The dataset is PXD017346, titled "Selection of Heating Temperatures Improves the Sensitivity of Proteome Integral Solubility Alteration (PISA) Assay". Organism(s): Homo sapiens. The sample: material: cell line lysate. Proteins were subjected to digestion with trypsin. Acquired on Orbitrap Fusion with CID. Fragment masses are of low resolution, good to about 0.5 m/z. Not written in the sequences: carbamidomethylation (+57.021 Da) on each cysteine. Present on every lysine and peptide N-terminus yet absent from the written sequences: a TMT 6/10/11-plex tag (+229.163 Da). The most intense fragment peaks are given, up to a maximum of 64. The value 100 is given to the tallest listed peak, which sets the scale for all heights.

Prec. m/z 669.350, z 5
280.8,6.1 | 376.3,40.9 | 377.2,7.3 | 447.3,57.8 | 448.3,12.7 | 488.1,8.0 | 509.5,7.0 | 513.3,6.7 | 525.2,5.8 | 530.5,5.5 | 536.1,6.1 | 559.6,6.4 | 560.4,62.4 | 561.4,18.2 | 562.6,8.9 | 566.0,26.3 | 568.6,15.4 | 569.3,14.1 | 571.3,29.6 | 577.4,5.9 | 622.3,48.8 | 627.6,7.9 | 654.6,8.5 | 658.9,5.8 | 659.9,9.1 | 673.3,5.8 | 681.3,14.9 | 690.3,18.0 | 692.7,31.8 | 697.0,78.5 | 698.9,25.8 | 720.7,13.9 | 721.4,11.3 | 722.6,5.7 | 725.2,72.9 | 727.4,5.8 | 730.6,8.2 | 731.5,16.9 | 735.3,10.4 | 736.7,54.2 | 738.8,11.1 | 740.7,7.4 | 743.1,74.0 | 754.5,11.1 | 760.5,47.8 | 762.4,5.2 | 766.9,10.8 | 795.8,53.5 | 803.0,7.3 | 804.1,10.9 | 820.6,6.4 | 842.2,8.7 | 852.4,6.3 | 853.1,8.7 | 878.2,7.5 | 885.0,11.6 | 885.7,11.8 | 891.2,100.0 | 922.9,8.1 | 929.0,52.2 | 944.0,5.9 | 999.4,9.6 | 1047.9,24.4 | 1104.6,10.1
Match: QPAAVHALIDDTQNCDDIAMNFIIAK
Probability: 99%
Mods: only the fixed ones
Formula: C140[13C]8H238N36[15N]2O45S2
Bond coverage: 10 of 25
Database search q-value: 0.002
Protein: Exostosin-like 2 (EXTL2, Q9UBQ6)
Position in protein: 229-254
Neutral mass: 3341.714 Da
Marked peaks: 376.3 -> y1 | 447.3 -> y2 | 560.4 -> y3 | 280.8 -> y3++ | 673.3 -> y4 | 740.7 -> y11++ | 566.0 -> b9++ | 731.5 -> b12++ | 795.8 -> b13++ | 852.4 -> b14++ | 1047.9 -> b17++ | 569.3 -> a4 or y8++ | 377.2 -> y1 M+1 | 448.3 -> y2 M+1 | 561.4 -> y3 M+1